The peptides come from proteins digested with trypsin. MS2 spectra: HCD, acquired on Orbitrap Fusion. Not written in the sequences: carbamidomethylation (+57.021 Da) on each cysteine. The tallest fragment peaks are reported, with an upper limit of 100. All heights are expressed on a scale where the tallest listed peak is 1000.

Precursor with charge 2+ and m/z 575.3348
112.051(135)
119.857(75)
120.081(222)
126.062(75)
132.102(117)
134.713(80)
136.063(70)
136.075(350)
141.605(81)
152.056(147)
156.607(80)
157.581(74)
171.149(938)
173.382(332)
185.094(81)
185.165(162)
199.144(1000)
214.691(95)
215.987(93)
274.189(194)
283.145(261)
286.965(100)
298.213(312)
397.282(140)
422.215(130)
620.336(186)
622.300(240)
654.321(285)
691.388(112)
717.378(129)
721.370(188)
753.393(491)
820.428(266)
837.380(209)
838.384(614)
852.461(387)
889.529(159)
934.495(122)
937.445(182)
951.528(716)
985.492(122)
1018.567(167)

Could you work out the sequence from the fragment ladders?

Neutral precursor mass: 1148.655 Da, from m/z 575.3348 at charge 2+.

y ions read from the C-terminal end; the starting point is water plus a proton (19.018):
y1 132.102: +113.084 = L/I
y 654.321: +522.219 = residues not identified by this step
y 753.393: +99.072 = V
y 852.461: +99.068 = V
y 951.528: +99.067 = V
MH+ minus the last y ion: 198.13 = a mass that would fit V + V

b series, N-terminal residue first, counted from a proton (1.007):
b2 199.144: +198.137 = a mass that would fit V + V
b3 298.213: +99.069 = V
b4 397.282: +99.069 = V
b 889.529: +492.247 = residues not identified by this step
b 1018.567: +129.038 = E
Subtract the last b ion from the whole peptide (MH+, less water): 113.08 = L/I

Between the cleavages of b 889.529 and y 654.321, by the precursor mass: 393.18 = residues not identified by this step

Reading, N- to C-terminus: [gap 198.137]VVV[gap 393.18]EL (unresolved stretches are given as masses). L = Leu or Ile.

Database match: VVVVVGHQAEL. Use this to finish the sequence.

VV weighs 198.137, for the gap of 198.137.
GHQA weighs 393.176, for the gap of 393.18.
The peptide's calculated mass is 1148.655 Da.

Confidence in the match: near certain, 99%
Peak identities: 132.10 (y1); 171.15 (a2); 199.14 (b2); 298.21 (b3); 397.28 (b4); 422.22 (int(VGHQ)); 654.32 (y6); 753.39 (y7); 852.46 (y8); 889.53 (b9); 934.50 (y9-NH3); 951.53 (y9); 1018.57 (b10)